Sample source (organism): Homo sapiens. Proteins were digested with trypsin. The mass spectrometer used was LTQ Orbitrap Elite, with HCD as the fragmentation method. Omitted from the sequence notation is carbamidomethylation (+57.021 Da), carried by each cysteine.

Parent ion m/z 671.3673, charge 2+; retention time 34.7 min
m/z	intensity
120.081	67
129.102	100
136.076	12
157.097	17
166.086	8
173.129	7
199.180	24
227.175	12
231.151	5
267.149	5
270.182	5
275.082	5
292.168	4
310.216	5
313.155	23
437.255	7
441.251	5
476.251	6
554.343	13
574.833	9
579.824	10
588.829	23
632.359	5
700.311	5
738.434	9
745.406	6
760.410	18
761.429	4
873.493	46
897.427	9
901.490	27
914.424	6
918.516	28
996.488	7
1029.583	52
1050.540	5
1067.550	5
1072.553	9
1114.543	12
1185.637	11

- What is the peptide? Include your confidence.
  #1 GVLQRPSYKFF, probability 0.99

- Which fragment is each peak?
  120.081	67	immonium F
129.102	100	a_2+
136.076	12	immonium Y
157.097	17	b_2+
166.086	8	y_1+
173.129	7	none
199.180	24	none
227.175	12	none
231.151	5	none
267.149	5	none
270.182	5	b_3+
275.082	5	none
292.168	4	internal YK
310.216	5	none
313.155	23	y_2+
437.255	7	none
441.251	5	y_3+
476.251	6	internal PSYK
554.343	13	b_5+
574.833	9	none
579.824	10	b_10-H2O++
588.829	23	b_10++
632.359	5	none
700.311	5	none
738.434	9	b_7+
745.406	6	none
760.410	18	none
761.429	4	none
873.493	46	a_8+
897.427	9	none
901.490	27	b_8+
914.424	6	none
918.516	28	none
996.488	7	none
1029.583	52	b_9+
1050.540	5	none
1067.550	5	none
1072.553	9	y_8+
1114.543	12	none
1185.637	11	y_9+

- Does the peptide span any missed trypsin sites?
  1; cleavage was missed after K9.